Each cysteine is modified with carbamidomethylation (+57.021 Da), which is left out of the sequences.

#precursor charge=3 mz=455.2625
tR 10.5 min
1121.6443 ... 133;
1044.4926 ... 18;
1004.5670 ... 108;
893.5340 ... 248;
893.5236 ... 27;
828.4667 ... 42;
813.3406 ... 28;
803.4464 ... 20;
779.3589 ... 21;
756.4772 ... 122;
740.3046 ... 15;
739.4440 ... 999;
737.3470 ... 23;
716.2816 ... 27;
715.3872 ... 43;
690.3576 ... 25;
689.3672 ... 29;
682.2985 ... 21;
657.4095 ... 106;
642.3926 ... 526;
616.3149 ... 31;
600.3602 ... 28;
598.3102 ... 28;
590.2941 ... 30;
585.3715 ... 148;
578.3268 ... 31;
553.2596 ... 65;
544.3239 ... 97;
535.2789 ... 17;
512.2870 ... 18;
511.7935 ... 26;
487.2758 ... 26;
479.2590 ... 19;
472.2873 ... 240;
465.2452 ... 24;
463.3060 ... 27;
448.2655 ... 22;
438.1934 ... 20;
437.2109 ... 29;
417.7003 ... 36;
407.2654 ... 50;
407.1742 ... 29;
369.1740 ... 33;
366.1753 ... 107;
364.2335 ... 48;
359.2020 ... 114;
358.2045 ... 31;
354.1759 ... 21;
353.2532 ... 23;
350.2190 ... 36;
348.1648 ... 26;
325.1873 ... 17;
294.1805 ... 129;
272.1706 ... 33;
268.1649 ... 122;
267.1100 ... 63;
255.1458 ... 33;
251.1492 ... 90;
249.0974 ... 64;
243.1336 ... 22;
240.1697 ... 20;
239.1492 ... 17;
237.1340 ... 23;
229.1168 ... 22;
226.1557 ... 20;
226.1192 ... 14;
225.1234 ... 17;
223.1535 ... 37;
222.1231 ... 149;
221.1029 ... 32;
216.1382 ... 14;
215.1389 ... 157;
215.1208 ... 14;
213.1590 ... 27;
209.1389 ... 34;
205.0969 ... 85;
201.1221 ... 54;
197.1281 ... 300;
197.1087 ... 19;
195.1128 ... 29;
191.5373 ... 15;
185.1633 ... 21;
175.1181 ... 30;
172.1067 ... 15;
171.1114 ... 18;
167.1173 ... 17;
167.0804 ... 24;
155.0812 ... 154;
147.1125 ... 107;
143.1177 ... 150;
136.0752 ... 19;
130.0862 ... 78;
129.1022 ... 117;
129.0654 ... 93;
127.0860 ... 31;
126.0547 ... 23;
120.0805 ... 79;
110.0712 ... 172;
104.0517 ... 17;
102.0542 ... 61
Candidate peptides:
* EIVEHVIHLFK [near certain, 99%]
Chemical formula: C65H102N16O16 | Monoisotopic mass: 1362.7660 Da | Share of listed intensity explained: 52% | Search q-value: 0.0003 | Neutral mass: 1362.766 Da | Order not fixed by the main ion series: E1-I2
Assignments:
y6-17: 739.4440
y7: 893.5340
imm(H): 110.0712
a2: 215.1389
y9: 1121.6443
y2: 294.1805
y6: 756.4772
y1-18: 129.1022
y8-18: 1004.5670
y1: 147.1125
int(VEH): 366.1753
y5: 657.4095
y4: 544.3239
int(IH): 251.1492
imm(F): 120.0805
y1-17: 130.0862
int(EH-18): 249.0974
int(EH): 267.1100
a1: 102.0542
int(VE-28): 201.1221
y3: 407.2654
int(IHL): 364.2335
int(IH-28): 223.1535
int(HVI): 350.2190
int(HV-28): 209.1389
b5-18: 590.2941
b6-18: 689.3672
int(IV): 213.1590
int(HVIH): 487.2758
y8^2: 511.7935
int(VEH-18): 348.1648
int(VEHV): 465.2452
int(HV): 237.1340
int(VE): 229.1168
b2: 243.1336
int(IV-28): 185.1633
b8^2: 479.2590
b2-18: 225.1234

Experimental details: Sample details: material: cells. Peptides were produced with trypsin as the protease. These spectra were measured on Orbitrap Fusion Lumos.